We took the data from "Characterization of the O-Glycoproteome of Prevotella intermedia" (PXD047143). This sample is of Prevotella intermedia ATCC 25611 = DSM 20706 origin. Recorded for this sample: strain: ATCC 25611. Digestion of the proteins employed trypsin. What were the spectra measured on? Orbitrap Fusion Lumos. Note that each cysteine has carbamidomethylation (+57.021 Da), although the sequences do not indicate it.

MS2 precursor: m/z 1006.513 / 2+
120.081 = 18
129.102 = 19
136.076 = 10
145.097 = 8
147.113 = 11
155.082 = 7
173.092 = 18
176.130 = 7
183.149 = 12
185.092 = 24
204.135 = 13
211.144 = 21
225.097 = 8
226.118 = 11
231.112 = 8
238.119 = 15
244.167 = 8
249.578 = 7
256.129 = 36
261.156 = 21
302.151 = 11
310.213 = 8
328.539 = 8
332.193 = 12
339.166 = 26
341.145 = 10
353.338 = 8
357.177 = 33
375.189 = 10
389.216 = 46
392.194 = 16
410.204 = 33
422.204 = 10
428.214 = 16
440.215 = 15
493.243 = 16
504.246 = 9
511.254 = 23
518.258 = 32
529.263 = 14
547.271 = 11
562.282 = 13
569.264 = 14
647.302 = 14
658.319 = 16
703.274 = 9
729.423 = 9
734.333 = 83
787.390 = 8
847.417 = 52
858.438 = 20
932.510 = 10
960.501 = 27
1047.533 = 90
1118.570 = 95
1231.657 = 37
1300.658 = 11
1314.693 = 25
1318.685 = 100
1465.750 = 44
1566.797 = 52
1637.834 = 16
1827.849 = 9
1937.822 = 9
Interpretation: ATTTATFSLASLLSEEGANK - firm
Monoisotopic mass: 2011.0110 Da; Explained intensity: 65%; Cleavages seen: 17 of 19; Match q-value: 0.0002; Specificity: one end was not made by the enzyme; Order not fixed by the main ion series: A1-T2
Fragment ions:
| m/z | ion |
|---|---|
| 120.081 | imm F |
| 129.102 | y1-H2O |
| 145.097 | a2 |
| 147.113 | y1 |
| 155.082 | b2-H2O |
| 173.092 | b2 |
| 256.129 | b3-H2O |
| 261.156 | y2 |
| 332.193 | y3 |
| 357.177 | b4-H2O |
| 375.189 | b4 |
| 389.216 | y4 |
| 428.214 | b5-H2O |
| 518.258 | y5 |
| 529.263 | b6-H2O |
| 547.271 | b6 |
| 647.302 | y6 |
| 734.333 | y7 |
| 847.417 | y8 |
| 960.501 | y9 |
| 1047.533 | y10 |
| 1118.570 | y11 |
| 1231.657 | y12 |
| 1318.685 | y13 |
| 1465.750 | y14 |
| 1566.797 | y15 |
| 1637.834 | y16 |